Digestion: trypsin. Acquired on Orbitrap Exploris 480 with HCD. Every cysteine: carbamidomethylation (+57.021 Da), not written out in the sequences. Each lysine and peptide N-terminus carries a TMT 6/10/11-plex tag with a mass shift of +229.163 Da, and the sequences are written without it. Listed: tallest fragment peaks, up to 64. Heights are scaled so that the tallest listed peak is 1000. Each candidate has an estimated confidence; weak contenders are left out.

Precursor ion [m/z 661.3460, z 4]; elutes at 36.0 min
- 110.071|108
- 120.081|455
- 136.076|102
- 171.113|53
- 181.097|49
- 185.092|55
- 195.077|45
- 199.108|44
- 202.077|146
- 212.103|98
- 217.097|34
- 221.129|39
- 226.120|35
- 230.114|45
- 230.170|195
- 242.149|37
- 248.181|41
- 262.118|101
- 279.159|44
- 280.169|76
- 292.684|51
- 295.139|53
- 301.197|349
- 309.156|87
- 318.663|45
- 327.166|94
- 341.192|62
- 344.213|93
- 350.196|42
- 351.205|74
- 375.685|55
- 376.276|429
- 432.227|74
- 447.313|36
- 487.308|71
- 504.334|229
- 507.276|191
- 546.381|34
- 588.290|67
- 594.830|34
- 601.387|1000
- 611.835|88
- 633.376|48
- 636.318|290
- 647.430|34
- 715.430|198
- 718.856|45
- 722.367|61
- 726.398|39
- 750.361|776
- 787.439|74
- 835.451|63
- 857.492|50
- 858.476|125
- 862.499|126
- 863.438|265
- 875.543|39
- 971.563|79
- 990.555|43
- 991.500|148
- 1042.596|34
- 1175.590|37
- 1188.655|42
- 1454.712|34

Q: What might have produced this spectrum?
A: {"NYENLQTTFNPTQFNPQK": 0.99}

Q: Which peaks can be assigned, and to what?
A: y1 376.276; y2 504.334; y3 601.387; y3 2+ 301.197; y4 715.430; y5 862.499; y6 990.555; y8 1188.655; y8 2+ 594.830; b1 344.213; b2 507.276; b3 636.318; b4 750.361; b5 863.438; b6 991.500; b10 1454.712; y2-NH3 487.308; y3-NH3 2+ 292.684; b8-H2O 1175.590; a4 722.367; a5 835.451; internal PT-CO 171.113; internal PT-H2O 181.097; internal PT 199.108; internal NP 212.103; internal PQ 226.120; internal QT 230.114; internal LQ 242.149; internal FN 262.118; internal PTQ-H2O 309.156; internal PTQ 327.166; Imm-F 120.081; Imm-Y 136.076; intact tag 230.170

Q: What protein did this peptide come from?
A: alpha-L-fucosidase (EU348_10020, A0A411DMA7, Chryseobacterium indologenes), residues 96 to 113.

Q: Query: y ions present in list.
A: y1, y2, y3, y4, y5, y6 and y8.

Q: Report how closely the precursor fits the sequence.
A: Since the calculated m/z is 661.3458, the error works out to +0.3 ppm.

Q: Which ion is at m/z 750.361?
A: The signal at m/z 750.361 is annotated b4: the first 4 residues (NYEN), charge 1+.